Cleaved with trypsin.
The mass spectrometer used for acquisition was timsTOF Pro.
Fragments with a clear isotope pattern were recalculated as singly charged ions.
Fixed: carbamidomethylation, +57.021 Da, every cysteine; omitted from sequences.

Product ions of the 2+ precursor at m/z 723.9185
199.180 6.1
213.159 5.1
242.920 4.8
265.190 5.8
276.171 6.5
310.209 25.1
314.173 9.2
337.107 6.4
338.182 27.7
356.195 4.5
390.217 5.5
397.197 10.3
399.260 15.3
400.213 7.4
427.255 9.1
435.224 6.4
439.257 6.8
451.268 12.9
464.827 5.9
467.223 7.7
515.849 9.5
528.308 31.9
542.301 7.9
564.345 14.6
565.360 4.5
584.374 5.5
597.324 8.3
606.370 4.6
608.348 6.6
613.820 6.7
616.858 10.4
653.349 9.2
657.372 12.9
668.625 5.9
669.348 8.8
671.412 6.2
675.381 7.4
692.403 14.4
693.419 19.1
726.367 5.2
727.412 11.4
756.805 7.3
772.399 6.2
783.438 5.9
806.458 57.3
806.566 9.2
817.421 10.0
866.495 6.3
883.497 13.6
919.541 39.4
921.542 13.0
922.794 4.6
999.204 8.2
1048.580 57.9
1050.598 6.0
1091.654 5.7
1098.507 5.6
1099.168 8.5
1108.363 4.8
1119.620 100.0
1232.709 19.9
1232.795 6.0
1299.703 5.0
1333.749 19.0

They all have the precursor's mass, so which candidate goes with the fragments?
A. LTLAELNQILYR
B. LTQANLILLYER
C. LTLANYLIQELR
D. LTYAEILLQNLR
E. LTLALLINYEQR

A (LTLAELNQILYR).

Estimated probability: 99%
Fragment ions: {"y2": 338.18, "y3": 451.27, "y4": 564.35, "y5": 692.40, "y6": 806.46, "y7": 919.54, "y8": 1048.58, "y9": 1119.62, "y10": 1232.71, "y10(2+)": 616.86, "y11": 1333.75, "b4": 399.26, "b5": 528.31, "b8": 883.50, "y5-NH3": 675.38, "y10-NH3(2+)": 608.35, "b3-H2O": 310.21, "b10-H2O": 1091.65, "internal LAE": 314.17, "internal LNQ": 356.20, "internal LAEL": 427.26}